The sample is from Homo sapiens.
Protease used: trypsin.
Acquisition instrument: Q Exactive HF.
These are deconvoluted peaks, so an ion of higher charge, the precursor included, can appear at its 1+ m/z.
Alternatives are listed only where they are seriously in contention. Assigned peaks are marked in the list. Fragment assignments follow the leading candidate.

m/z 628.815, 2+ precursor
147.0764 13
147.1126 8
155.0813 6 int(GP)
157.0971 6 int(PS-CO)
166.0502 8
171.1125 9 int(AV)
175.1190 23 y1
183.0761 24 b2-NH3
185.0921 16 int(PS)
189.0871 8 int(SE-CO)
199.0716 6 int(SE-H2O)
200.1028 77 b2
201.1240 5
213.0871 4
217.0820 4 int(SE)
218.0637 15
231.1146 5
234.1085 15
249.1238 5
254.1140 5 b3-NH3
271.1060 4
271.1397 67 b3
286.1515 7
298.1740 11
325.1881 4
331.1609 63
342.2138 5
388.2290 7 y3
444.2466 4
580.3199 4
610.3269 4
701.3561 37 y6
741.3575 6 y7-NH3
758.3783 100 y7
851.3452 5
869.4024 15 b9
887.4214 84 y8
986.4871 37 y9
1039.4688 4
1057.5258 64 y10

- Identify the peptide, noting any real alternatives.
  AQAVEGPSENVR
Probability correct: 0.99